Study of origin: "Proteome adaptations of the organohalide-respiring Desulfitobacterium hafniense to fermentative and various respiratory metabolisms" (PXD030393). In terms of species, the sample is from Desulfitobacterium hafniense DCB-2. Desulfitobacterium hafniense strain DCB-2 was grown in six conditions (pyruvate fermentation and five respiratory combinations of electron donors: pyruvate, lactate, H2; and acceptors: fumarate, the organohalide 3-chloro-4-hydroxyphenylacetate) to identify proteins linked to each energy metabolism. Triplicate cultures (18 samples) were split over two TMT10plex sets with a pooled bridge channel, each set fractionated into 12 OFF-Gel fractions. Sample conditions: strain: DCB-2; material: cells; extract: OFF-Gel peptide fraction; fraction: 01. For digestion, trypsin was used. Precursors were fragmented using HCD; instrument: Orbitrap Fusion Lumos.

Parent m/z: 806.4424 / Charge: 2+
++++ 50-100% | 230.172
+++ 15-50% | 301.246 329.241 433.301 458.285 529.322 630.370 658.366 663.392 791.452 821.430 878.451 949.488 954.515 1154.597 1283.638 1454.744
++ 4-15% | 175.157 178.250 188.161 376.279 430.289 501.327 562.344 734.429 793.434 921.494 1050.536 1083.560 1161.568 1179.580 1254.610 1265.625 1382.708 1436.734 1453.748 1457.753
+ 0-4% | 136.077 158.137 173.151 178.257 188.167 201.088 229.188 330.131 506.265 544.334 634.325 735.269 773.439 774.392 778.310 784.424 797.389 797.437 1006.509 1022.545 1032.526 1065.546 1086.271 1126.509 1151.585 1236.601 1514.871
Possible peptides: {"[TMT6plex]-VEAEYGATQ[Deamidated]GK[TMT6plex]": "almost certain, 99%"}
Mods: a TMT 6/10/11-plex tag on the N-terminus, deamidation on Q9 and a TMT 6/10/11-plex tag on K11
Chemical formula: C65[13C]8H116N14[15N]2O24
Error: +9.0 ppm
Bond coverage: 10 of 10
Protein: Rubrerythrin (Dhaf_4567, B8FWS0)
Position in protein: 129-139
Protein's organism: Desulfitobacterium hafniense
Neutral mass: 1610.870 Da
Stretches of unproven order: none
Fragment matches: 376.279 is y1, 433.301 is y2, 562.344 is y3, 663.392 is y4, 734.429 is y5, 791.452 is y6, 954.515 is y7, 1083.560 is y8, 1154.597 is y9, 1283.638 is y10, 329.241 is b1, 458.285 is b2, 529.322 is b3, 658.366 is b4, 821.430 is b5, 878.451 is b6, 949.488 is b7, 1050.536 is b8, 1179.580 is b9, 1236.601 is b10, 544.334 is y3-H2O, 773.439 is y6-H2O, 1065.546 is y8-H2O, 1265.625 is y10-H2O, 1032.526 is b8-H2O, 1161.568 is b9-H2O, 301.246 is a1, 430.289 is a2, 501.327 is a3, 630.370 is a4, 793.434 is a5, 921.494 is a7, 1022.545 is a8, 1151.585 is a9, 797.437 is precursor-H2O 2+, 201.088 is internal-EA, 330.131 is internal-EAE, 136.077 is imm. Y, 230.172 is whole tag